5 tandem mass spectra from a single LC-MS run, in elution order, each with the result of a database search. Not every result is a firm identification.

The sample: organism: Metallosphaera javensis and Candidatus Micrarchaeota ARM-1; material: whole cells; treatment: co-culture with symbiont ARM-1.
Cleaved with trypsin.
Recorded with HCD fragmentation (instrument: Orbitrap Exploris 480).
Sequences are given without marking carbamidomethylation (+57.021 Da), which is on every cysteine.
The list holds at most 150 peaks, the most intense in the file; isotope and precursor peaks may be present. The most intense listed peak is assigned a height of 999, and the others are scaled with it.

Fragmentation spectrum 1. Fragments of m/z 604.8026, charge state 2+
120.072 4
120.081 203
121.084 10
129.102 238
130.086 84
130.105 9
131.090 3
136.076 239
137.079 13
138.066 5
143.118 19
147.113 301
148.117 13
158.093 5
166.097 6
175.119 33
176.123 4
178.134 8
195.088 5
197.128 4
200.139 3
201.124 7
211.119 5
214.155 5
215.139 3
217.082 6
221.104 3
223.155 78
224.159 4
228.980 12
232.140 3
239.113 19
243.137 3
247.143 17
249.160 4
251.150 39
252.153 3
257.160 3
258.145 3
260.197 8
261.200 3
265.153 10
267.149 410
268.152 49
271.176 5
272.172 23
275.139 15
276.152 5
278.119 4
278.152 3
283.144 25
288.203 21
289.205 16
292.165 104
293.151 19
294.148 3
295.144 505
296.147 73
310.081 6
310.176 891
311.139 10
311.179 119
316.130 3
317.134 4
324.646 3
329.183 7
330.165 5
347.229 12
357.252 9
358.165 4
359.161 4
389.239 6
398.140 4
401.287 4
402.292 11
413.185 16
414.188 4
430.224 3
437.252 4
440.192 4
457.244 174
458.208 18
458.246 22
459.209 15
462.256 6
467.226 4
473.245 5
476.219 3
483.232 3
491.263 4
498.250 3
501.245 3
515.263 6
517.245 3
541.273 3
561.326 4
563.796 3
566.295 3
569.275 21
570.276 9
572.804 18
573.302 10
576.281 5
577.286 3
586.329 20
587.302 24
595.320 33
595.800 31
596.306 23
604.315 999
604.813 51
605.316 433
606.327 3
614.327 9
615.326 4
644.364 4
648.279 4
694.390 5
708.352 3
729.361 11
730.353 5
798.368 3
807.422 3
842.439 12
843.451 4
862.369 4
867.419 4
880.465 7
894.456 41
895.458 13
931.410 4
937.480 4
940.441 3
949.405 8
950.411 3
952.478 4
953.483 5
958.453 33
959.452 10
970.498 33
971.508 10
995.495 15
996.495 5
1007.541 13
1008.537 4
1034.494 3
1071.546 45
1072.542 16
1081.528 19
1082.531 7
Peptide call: HTQIYEYVR 50% / HTQVYEYLR 10% / other 40%
More than one sequence is compatible with the scan.
Explained peaks for the leading candidate: 136.076 (Imm-Y), 137.079 (Imm-Y iso1), 158.093 (y(1)-NH3), 175.119 (y(1)), 176.123 (y(1) iso1), 211.119 (a(2)), 221.104 (b(2)-H2O), 239.113 (b(2)), 257.160 (y(2)-NH3), 275.139 (y(4)-NH3 2+), 437.252 (y(3)), 566.295 (y(4)), 595.800 (precursor-H2O 2+), 596.306 (precursor-H2O 2+ iso1), 729.361 (y(5)), 842.439 (y(6)), 970.498 (y(7)), 971.508 (y(7) iso1), 1034.494 (b(8)), 1071.546 (y(8)), 1072.542 (y(8) iso1)

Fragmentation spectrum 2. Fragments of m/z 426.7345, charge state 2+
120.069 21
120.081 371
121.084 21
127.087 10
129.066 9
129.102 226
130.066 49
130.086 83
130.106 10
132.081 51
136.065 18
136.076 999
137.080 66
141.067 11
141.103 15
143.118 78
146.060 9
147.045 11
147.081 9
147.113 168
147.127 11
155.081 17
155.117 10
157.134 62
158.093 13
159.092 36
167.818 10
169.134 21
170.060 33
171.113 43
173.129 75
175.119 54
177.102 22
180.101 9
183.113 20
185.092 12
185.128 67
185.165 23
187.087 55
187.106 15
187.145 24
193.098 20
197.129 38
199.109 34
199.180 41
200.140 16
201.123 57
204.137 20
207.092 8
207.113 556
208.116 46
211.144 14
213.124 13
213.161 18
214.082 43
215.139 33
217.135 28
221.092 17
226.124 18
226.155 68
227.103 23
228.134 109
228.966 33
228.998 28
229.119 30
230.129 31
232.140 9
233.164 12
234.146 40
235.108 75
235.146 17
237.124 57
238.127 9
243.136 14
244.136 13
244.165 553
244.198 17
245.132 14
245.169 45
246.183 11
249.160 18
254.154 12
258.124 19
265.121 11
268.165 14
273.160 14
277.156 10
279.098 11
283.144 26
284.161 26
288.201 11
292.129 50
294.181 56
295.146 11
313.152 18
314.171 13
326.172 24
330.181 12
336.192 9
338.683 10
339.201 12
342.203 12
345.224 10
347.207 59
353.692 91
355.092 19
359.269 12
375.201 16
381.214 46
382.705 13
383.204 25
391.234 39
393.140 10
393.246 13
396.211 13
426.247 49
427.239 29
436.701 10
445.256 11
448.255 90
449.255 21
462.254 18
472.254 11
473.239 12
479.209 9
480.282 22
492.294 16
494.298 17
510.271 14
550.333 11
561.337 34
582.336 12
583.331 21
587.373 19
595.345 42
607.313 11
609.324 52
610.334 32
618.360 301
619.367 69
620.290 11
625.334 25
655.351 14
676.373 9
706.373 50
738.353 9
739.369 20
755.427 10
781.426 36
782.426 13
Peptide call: INFSFPK 70% / other 30%
Explained peaks: 120.081 (Imm-F), 121.084 (Imm-F iso1), 129.102 (y(1)-H2O), 130.086 (y(1)-NH3), 130.106 (y(1)-H2O iso1), 147.113 (y(1)), 200.140 (a(2)), 226.155 (y(2)-H2O), 228.134 (b(2)), 244.165 (y(2)), 245.169 (y(2) iso1), 347.207 (a(3)), 375.201 (b(3)), 391.234 (y(3)), 625.334 (y(5)), 739.369 (y(6))

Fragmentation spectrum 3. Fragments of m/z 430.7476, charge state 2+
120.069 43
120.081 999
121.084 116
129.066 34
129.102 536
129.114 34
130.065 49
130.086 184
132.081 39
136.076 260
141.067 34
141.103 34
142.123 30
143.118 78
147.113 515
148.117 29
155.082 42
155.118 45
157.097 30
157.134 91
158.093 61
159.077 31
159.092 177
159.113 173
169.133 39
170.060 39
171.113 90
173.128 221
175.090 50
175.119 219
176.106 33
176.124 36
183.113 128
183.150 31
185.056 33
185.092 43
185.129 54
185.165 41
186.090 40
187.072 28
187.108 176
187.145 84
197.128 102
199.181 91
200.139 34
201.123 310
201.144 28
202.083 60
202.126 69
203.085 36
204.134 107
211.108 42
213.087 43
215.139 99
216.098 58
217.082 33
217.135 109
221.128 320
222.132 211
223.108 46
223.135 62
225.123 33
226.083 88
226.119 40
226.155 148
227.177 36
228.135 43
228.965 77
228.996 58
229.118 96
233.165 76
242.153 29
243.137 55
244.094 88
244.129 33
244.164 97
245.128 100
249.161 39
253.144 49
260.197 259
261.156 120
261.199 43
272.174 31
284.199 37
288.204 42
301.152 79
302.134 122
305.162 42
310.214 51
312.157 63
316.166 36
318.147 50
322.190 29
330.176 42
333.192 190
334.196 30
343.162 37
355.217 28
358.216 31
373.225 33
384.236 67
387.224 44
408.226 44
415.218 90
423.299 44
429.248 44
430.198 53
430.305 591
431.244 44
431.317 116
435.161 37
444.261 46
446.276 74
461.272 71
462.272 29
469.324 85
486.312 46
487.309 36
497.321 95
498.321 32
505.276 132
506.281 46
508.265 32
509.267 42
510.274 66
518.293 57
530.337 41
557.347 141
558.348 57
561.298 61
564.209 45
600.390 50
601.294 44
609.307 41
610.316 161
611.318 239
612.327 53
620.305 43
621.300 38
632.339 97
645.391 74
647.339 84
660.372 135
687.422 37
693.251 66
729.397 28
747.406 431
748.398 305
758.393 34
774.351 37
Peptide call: ISVDLWK 95%
Explained peaks: 129.102 (y(1)-H2O), 130.086 (y(1)-NH3), 147.113 (y(1)), 148.117 (y(1) iso1), 159.092 (Imm-W), 173.128 (a(2)), 183.113 (b(2)-H2O), 201.123 (b(2)), 202.126 (b(2) iso1), 302.134 (int SVD), 316.166 (y(2)-NH3), 333.192 (y(2)), 334.196 (y(2) iso1), 387.224 (a(4)), 415.218 (b(4)), 446.276 (y(3)), 561.298 (y(4)), 660.372 (y(5)), 729.397 (y(6)-H2O), 747.406 (y(6))

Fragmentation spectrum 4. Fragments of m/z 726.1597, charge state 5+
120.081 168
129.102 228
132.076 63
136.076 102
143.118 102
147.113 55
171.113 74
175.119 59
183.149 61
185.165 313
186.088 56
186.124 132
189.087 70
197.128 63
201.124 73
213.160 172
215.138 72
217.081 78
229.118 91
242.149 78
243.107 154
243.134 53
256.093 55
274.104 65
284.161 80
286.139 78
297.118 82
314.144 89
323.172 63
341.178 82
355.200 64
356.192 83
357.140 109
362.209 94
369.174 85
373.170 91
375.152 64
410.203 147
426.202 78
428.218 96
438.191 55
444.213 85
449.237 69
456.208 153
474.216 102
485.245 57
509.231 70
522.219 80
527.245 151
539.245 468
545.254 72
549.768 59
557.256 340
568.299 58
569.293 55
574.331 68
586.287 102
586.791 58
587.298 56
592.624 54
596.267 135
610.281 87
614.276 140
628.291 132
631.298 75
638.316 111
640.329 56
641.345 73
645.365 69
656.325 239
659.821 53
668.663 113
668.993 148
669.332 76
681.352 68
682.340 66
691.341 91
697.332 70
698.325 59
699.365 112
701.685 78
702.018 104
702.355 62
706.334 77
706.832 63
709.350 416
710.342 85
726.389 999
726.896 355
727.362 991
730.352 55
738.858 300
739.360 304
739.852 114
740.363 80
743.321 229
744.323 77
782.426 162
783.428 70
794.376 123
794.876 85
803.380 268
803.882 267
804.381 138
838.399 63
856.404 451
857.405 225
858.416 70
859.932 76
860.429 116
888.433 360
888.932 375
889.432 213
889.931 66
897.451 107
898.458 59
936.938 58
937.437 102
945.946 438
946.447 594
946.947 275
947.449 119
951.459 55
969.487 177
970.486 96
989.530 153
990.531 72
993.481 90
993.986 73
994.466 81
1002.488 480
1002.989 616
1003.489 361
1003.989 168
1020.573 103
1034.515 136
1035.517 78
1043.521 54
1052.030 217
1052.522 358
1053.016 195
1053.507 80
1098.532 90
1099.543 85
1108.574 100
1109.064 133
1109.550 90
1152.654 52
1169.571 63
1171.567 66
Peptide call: none found

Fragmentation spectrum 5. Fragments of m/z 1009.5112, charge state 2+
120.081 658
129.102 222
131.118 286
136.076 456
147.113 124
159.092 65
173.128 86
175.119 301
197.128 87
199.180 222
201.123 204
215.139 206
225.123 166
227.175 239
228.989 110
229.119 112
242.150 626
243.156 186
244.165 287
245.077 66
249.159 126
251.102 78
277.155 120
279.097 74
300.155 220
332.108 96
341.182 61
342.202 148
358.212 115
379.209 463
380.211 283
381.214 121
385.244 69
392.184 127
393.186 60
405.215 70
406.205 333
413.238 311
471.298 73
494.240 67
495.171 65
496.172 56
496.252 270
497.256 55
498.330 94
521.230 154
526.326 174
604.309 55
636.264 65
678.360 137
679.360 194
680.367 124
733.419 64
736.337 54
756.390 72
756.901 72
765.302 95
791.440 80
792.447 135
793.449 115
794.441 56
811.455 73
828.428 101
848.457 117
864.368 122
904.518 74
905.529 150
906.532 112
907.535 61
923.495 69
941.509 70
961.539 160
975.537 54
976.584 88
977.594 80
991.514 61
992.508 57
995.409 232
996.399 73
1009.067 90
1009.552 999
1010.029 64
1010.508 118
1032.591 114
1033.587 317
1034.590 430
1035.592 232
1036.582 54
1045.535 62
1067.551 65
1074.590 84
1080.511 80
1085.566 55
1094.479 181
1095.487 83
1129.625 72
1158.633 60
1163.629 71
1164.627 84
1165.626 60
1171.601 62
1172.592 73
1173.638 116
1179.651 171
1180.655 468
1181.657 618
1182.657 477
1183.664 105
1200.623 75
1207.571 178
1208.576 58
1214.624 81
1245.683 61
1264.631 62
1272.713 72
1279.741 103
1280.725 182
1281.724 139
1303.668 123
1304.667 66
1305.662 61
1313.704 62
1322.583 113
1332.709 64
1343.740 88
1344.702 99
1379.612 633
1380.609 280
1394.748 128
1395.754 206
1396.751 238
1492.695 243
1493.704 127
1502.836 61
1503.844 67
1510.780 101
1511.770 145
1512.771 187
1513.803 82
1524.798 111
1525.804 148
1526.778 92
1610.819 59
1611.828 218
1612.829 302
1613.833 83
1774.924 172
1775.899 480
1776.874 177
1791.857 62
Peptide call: no peptide assigned
Some peaks fit a peptide that may have been co-isolated: IYLAEHTIGSFAFDESGNLLDYVLNPK/3 at m/z 1009.51, with 147.113 (y(1)), 244.165 (y(2)), 277.155 (b(2)), 733.419 (y(6)), 828.428 (b(7)), 848.457 (y(7)), 941.509 (b(8)), 961.539 (y(8)), 1085.566 (b(10)), 1245.683 (y(11)), 1303.668 (b(12)), 1332.709 (y(12))